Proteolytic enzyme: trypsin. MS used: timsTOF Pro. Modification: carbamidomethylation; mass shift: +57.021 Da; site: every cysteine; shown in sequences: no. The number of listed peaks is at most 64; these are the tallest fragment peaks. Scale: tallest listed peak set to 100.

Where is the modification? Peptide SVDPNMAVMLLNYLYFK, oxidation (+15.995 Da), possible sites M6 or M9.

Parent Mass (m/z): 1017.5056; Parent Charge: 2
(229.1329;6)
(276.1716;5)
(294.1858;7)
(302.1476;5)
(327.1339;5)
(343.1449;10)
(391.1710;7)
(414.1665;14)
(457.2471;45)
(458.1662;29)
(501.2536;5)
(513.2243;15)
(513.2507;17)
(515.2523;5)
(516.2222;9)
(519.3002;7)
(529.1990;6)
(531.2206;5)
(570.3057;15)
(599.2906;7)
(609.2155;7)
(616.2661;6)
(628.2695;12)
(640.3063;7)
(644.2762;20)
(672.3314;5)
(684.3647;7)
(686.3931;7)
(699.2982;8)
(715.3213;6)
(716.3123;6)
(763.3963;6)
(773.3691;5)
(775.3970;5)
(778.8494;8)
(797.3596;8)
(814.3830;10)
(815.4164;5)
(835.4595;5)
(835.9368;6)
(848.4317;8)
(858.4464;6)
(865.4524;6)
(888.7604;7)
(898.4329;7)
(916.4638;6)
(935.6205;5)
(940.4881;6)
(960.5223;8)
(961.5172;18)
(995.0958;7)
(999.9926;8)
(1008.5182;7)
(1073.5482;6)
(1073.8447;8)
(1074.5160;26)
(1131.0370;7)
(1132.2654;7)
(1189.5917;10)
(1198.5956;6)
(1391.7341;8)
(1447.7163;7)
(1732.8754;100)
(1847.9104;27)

Answer: M9 (SVDPNMAVM(+15.99)LLNYLYFK). The ions b6 at 644.2762, b7 at 715.3213 and b8 at 814.3830 fit M9 and not M6.

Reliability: confident, 99%
Assignments: y2 at 294.1858, y3 at 457.2471, y7 at 960.5223, y14 at 1732.8754, y15 at 1847.9104, b5 at 513.2243, b6 at 644.2762, b7 at 715.3213, b8 at 814.3830, b10 at 1074.5160, y2-H2O at 276.1716, y14-NH3 2+ at 858.4464, b8-NH3 at 797.3596, precursor-H2O 2+ at 1008.5182, internal DPN at 327.1339, internal PNM at 343.1449, internal PNMAV at 513.2507